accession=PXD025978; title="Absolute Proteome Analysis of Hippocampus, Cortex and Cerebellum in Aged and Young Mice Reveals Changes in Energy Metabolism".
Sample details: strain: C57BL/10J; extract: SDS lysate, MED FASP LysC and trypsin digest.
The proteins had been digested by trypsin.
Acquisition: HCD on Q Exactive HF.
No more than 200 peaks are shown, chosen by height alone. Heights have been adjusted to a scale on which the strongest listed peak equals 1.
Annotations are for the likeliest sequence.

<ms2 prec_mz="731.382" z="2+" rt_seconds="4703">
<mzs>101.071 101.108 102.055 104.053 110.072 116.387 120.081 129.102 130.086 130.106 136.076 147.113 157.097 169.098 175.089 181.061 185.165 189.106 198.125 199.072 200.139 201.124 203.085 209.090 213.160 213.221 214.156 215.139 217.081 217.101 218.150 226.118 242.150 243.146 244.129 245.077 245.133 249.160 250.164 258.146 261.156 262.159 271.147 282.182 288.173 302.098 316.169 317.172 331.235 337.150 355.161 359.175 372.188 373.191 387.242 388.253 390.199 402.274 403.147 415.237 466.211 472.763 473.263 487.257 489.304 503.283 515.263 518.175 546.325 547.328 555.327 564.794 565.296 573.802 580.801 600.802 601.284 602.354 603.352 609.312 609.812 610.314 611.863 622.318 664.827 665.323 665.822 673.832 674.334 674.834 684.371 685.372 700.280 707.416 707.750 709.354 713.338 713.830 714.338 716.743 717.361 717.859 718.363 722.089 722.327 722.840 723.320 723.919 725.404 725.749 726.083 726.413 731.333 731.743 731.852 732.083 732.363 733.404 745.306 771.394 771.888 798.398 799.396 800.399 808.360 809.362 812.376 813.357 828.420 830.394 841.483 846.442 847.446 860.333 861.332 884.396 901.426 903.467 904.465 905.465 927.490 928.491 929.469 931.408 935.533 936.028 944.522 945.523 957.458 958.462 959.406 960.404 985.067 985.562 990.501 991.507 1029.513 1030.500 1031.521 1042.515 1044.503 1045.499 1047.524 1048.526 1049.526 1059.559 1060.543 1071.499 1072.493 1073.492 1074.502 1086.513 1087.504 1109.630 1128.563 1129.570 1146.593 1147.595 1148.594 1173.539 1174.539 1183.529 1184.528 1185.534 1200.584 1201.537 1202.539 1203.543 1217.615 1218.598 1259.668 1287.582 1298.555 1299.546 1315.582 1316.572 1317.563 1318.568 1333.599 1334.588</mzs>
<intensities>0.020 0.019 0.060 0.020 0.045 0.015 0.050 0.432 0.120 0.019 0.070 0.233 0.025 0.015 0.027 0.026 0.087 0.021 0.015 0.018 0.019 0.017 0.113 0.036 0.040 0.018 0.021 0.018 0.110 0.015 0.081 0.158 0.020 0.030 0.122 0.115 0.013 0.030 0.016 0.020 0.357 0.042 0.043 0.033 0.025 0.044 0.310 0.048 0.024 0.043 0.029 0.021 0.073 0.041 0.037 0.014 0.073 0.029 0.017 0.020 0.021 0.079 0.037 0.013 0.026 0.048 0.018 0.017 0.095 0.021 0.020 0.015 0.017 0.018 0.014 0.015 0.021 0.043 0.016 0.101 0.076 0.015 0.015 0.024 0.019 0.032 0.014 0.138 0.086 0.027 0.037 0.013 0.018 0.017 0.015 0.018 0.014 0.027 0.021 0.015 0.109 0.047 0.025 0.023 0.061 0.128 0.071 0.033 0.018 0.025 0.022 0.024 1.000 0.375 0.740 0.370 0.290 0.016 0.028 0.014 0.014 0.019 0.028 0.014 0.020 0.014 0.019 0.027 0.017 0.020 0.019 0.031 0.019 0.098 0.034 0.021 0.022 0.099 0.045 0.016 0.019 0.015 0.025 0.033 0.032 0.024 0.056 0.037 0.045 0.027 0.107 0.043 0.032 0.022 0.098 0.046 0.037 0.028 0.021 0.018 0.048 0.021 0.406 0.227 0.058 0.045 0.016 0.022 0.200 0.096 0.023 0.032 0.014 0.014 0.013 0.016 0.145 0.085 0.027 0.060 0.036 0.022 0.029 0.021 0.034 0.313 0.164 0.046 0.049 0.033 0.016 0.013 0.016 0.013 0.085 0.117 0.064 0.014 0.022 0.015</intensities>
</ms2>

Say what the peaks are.
| m/z | ion |
|---|---|
| 101.108 | Imm-K |
| 129.102 | y1-H2O |
| 130.086 | y1-NH3 |
| 130.106 | y1-H2O M+1 |
| 147.113 | y1 |
| 175.089 | a2 |
| 200.139 | y2-H2O |
| 201.124 | y2-NH3 |
| 203.085 | b2 |
| 218.150 | y2 |
| 226.118 | VGS-H2O internal |
| 244.129 | VGS internal |
| 245.133 | VGS internal M+1 |
| 288.173 | a3 |
| 316.169 | b3 |
| 317.172 | b3 M+1 |
| 331.235 | y3 |
| 373.191 | CIVG internal |
| 387.242 | a4 |
| 402.274 | y4 |
| 415.237 | b4 |
| 489.304 | y5 |
| 515.263 | y11-H2O^2+ |
| 546.325 | y6 |
| 547.328 | y6 M+1 |
| 564.794 | y12-H2O^2+ |
| 565.296 | y12-H2O^2+ M+1 |
| 573.802 | y12^2+ |
| 846.442 | y8 |
| 847.446 | y8 M+1 |
| 903.467 | y9 |
| 904.465 | y9 M+1 |
| 905.465 | y9 M+2 |
| 990.501 | y10 |
| 991.507 | y10 M+1 |
| 1029.513 | y11-H2O |
| 1030.500 | y11-NH3 |
| 1047.524 | y11 |
| 1048.526 | y11 M+1 |
| 1049.526 | y11 M+2 |
| 1129.570 | y12-NH3 |
| 1146.593 | y12 |
| 1147.595 | y12 M+1 |
| 1148.594 | y12 M+2 |
| 1259.668 | y13 |

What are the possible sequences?
#1 VCIVGSGNWGSAIAK	very strong, 99%

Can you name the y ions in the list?
y1, y2, y3, y4, y5, y6, y8, y9, y10, y11, y12 and y13.

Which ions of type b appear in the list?
b2, b3 and b4.

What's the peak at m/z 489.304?
m/z 489.304 is identified as y5, representing the last 5 residues (SAIAK), charge 1+.

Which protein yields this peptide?
Glycerol-3-phosphate dehydrogenase [NAD(+)], cytoplasmic (Gpd1, P13707), residues 6 to 20.